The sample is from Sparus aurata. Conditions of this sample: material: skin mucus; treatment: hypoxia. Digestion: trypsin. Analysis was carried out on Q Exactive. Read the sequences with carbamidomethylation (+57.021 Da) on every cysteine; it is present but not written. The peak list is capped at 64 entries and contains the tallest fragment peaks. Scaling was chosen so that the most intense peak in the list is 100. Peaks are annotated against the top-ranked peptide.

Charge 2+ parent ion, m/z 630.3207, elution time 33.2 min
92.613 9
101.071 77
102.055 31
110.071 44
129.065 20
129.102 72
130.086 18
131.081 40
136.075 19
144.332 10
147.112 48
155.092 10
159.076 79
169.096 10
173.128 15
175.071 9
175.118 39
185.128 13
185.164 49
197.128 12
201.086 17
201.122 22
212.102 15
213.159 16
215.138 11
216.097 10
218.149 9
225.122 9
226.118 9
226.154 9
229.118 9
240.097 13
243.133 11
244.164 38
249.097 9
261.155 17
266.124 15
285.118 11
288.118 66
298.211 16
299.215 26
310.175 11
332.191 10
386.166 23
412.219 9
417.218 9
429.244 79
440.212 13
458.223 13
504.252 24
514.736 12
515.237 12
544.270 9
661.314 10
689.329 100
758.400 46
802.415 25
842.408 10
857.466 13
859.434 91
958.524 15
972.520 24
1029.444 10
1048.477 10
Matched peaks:
- 101.071: Q immonium
- 102.055: E immonium
- 131.081: a_2
- 159.076: b_2
- 175.118: y_1
- 288.118: b_3
- 417.218: y_4
- 440.212: b_5-H2O
- 458.223: b_5
- 504.252: y_5
- 689.329: y_7
- 802.415: y_8
- 842.408: y_9-NH3
- 859.434: y_9
- 972.520: y_10
ID: SAELGLGQSGGQR - 0.99
Elemental formula: C50H86N18O20; Calculated mass: 1258.6266 Da; Precursor error: +0.2 ppm; Share of listed intensity explained: 41%; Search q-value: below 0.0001; Species: Sparus aurata; Order not fixed by the main ion series: S1-A2, G7-Q8, G10-Q12